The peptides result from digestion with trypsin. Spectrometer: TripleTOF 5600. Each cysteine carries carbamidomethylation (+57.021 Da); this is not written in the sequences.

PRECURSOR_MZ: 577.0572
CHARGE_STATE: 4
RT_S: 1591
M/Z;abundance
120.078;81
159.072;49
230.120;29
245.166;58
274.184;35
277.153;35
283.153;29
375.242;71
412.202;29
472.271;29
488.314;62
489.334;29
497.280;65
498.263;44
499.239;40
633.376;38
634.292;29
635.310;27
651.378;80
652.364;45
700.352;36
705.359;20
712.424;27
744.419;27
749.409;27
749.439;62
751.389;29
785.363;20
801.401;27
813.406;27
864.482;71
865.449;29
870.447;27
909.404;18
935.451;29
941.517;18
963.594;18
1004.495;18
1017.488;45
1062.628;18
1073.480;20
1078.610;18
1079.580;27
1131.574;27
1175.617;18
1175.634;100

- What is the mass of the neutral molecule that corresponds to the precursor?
  Result 2304.200 Da; calc: (m/z − 1.00728) × 4.

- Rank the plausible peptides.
  VAM[+15.9949]PEVGIGFIPDVGGVYLLSR - fairly confident

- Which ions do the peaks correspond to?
  y3+ +LSR = 375.24, y4+ +L = 488.31, y5+ +Y = 651.38, y8+ +GGV = 864.48, y9+ +V = 963.59, y10+ +D = 1078.61, y11+ +P = 1175.63, b7+ = 700.35, b8+ +I = 813.41, b9+ +G = 870.45, b10+ +F = 1017.49, y5-H2O+ = 633.38, b8-CH4SO+ = 749.41, imm(F) = 120.08

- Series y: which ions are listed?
  y3, y4, y5, y8, y9, y10 and y11.

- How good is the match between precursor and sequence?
  The calculated m/z is 577.0620, so the error is -8.3 ppm.

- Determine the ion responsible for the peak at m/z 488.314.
  The signal at m/z 488.314 corresponds to y4+, namely the last 4 residues (LLSR), charge 1+.

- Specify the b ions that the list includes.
  b7, b8, b9 and b10.